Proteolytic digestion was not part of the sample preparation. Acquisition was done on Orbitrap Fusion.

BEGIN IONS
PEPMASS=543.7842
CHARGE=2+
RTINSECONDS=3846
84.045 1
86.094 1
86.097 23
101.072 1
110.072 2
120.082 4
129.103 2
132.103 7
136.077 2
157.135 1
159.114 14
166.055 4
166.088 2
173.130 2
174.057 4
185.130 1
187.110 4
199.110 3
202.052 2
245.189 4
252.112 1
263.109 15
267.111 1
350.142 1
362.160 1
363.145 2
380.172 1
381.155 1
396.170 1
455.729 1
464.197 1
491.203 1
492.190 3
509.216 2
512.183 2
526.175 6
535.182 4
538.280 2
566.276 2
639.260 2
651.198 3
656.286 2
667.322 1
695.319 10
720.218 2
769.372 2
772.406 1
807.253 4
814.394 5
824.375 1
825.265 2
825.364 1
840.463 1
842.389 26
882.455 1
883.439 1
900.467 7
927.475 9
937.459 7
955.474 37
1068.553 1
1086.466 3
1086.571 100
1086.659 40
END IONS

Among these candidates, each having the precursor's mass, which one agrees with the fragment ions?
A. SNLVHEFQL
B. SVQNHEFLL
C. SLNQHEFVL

SVQNHEFLL (B).

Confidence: 99%
Peak assignments: 84.045 [immonium E-18] | 86.097 [immonium L/I] | 101.072 [immonium Q] | 110.072 [immonium H] | 120.082 [immonium F] | 132.103 [y1] | 159.114 [a2] | 187.110 [b2] | 245.189 [y2] | 363.145 [int(NHE-18)] | 380.172 [int(QNH)] | 381.155 [int(NHE)] | 509.216 [int(QNHE)] | 538.280 [a5] | 566.276 [b5] | 667.322 [a6] | 695.319 [b6] | 772.406 [y6] | 814.394 [a7] | 824.375 [b7-18] | 825.364 [b7-17] | 842.389 [b7] | 882.455 [y7-18] | 883.439 [y7-17] | 900.467 [y7] | 927.475 [a8] | 937.459 [b8-18] | 955.474 [b8] | 1086.571 [parent]